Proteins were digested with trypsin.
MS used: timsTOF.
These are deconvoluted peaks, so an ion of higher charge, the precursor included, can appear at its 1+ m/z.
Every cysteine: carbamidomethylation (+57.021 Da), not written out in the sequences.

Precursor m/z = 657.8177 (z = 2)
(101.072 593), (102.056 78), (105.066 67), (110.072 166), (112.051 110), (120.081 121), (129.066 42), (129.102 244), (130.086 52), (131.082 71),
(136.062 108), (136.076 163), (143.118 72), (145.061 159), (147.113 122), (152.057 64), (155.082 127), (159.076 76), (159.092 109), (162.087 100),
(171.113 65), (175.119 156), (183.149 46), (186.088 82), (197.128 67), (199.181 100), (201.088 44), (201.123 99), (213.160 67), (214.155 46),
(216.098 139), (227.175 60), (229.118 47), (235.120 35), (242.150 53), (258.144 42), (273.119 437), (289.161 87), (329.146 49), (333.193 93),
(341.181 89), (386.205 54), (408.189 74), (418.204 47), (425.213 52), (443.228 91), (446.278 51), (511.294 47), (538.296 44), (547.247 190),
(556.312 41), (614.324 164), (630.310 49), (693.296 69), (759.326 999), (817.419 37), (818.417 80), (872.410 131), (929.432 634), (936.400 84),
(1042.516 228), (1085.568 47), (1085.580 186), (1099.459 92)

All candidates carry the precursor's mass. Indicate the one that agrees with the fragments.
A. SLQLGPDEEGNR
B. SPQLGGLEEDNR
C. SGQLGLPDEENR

Best fit: C
Compare the matched b and y ions: 3 for A, 2 for B and 13 for C.

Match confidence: confident
Annotation: 175.119 y1+ | 289.161 y2+ | 418.204 y3+ | 547.247 y4+ | 759.326 y6+ | 872.410 y7+ | 929.432 y8+ | 1042.516 y9+ | 145.061 b2+ | 273.119 b3+ | 386.205 b4+ | 443.228 b5+ | 556.312 b6+ | 425.213 b5-H2O+ | 538.296 b6-H2O+ | 143.118 int LG-CO | 171.113 int LG | 186.088 int GQ | 214.155 int QL-CO | 242.150 int QL | 101.072 immonium Q | 102.056 immonium E